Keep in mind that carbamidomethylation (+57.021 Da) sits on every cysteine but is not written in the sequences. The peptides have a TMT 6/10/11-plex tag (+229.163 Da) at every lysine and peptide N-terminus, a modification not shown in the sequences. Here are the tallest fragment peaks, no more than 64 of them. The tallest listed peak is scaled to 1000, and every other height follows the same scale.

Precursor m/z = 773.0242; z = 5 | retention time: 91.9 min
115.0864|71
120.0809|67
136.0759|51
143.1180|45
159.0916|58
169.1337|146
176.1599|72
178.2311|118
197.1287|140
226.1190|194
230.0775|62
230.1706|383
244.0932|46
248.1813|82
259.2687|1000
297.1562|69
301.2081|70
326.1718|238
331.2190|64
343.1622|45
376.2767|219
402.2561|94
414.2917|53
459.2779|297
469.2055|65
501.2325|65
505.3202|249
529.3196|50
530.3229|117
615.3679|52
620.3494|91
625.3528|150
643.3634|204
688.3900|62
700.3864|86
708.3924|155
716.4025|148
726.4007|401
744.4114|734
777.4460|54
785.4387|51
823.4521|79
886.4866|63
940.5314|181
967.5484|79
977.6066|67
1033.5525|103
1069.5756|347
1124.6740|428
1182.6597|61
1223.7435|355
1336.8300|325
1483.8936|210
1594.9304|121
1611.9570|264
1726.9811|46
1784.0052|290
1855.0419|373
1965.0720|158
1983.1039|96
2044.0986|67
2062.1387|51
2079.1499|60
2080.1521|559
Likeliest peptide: TAGPSTPVEITGLNDVPQAGDQFLVFKDEK
ID confidence: 99%
Modified residues: only the fixed ones | Molecular formula: C165[13C]12H281N38[15N]3O54 | Calculated mass: 3860.0816 Da | Precursor error: +0.8 ppm | Matched intensity: 73% | Bonds covered: 22 of 29 | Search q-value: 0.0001 | Observed mass: 3860.085 Da | Stretches of unproven order: P4-S5, P7-V8, T11-V16
Ions assigned: 744.4114 = b6 | 2080.1521 = y14 | 1124.6740 = y5 | 726.4007 = b6-H2O | 230.1706 = intact tag | 1855.0419 = y12 | 1223.7435 = y6 | 1069.5756 = b9 | 1336.8300 = y7 | 459.2779 = b3 | 1784.0052 = y11 | 1611.9570 = y9 | 505.3202 = y2 | 326.1718 = int. PVE | 376.2767 = y1 | 1483.8936 = y8 | 643.3634 = b5 | 226.1190 = int. PQ | 940.5314 = b8 | 625.3528 = b5-H2O | 169.1337 = int. PV-CO | 197.1287 = int. PV | 1594.9304 = y9-NH3 | 1983.1039 = y13 | 402.2561 = b2 | 620.3494 = y3 | 823.4521 = b7-H2O | 297.1562 = int. PQA | 977.6066 = y4 | 120.0809 = Imm-F | 469.2055 = int. PQAGD | 331.2190 = b1 | 230.0775 = int. ND | 1182.6597 = b10 | 615.3679 = a5 | 2062.1387 = y14-H2O | 1726.9811 = y10 | 244.0932 = int. DQ | 343.1622 = int. LND

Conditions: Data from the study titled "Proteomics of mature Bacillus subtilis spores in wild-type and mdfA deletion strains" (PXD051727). The sample was sourced from Bacillus subtilis PY79. Experimental condition: strain: PY79; material: mature spores; extract: high pH reversed-phase peptide fraction; fraction: 4. The proteins underwent trypsin digestion. Spectra from Orbitrap Fusion.